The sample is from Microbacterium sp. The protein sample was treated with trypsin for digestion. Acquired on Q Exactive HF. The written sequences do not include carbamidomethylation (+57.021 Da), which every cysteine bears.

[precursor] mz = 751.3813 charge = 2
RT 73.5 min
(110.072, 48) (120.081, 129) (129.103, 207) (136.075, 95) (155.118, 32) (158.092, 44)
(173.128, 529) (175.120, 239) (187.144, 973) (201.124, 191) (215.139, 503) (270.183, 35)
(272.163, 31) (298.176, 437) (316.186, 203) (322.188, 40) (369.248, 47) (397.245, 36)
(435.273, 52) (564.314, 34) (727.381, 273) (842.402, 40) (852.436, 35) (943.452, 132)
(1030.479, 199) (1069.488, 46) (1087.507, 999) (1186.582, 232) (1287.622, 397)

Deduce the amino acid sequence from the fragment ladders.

With m/z 751.3813 and charge 2+, the precursor has a neutral mass of 1500.748 Da.

Take water plus a proton (19.018) as the start and read the y series from the C-terminus:
y1 175.120: +156.102 = R
y2 322.188: +147.068 = F
y3 435.273: +113.085 = L/I
y4 564.314: +129.041 = E
y5 727.381: +163.067 = Y
y6 842.402: +115.021 = D
y7 943.452: +101.050 = T
y8 1030.479: +87.027 = S
y9 1087.507: +57.028 = G
y10 1186.582: +99.075 = V
y11 1287.622: +101.040 = T
Final y -> MH+: 214.13 = a gap (could be L/I + T, in either order)

Reading from the N-terminal end, the b series starts at a proton (1.007):
b2 215.139: +214.132 = a gap (could be L/I + T, in either order)
b3 316.186: +101.047 = T

These steps get as far as {214.132}TVGSTDYELFR, leaving the gaps open. Leu and Ile weigh the same, so both are written L.

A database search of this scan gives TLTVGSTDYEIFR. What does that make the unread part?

TL weighs 214.132, for the gap of 214.132.
Peptide mass: 1500.746 Da (calculated).

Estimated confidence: 0.99
Peak assignments: 175.120 y1+ | 322.188 y2+ | 435.273 y3+ | 564.314 y4+ | 727.381 y5+ | 842.402 y6+ | 943.452 y7+ | 1030.479 y8+ | 1087.507 y9+ | 1186.582 y10+ | 1287.622 y11+ | 215.139 b2+ | 316.186 b3+ | 158.092 y1-NH3+ | 1069.488 y9-H2O+ | 298.176 b3-H2O+ | 397.245 b4-H2O+ | 187.144 a2+ | 173.128 int. TV-CO | 201.124 int. TV | 120.081 imm(F) | 136.075 imm(Y)